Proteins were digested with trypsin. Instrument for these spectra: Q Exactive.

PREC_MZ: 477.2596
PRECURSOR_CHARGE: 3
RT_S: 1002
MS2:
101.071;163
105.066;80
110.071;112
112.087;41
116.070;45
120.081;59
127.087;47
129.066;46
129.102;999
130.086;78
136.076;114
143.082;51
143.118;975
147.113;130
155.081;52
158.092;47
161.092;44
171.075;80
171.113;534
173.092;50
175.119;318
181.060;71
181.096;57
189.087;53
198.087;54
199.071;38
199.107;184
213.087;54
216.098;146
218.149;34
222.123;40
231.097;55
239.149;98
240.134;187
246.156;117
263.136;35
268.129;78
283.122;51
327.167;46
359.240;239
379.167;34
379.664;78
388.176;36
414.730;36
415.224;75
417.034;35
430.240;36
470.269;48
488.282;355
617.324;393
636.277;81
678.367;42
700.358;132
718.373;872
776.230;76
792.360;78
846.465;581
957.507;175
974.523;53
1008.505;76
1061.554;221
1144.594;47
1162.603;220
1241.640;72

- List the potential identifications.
  AVPTSQKTEELAR
Assignment confidence: firm, 99%

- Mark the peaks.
  Imm-Q = 101.071, Imm-R-NH3 = 112.087, a(2) = 143.118, y(1)-NH3 = 158.092, TS-CO internal = 161.092, TS-H2O internal = 171.075, b(2) = 171.113, y(1) = 175.119, PT-H2O internal = 181.096, TS internal = 189.087, SQ-H2O internal = 198.087, PT internal = 199.107, TE-H2O internal = 213.087, SQ internal = 216.098, TE internal = 231.097, y(2) = 246.156, y(3) = 359.240, y(7)-H2O²⁺ = 414.730, y(7)-NH3²⁺ = 415.224, y(4)-H2O = 470.269, y(4) = 488.282, y(5) = 617.324, y(6)-H2O = 700.358, y(6) = 718.373, y(7) = 846.465, y(8)-NH3 = 957.507, y(8) = 974.523, y(9) = 1061.554, y(10)-H2O = 1144.594, y(10) = 1162.603, y(11)-H2O = 1241.640

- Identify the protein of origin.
  Ribose-5-phosphate isomerase A (rpiA, A0A0B6AM93), residues 48 to 60.

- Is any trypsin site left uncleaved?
  1, after K7.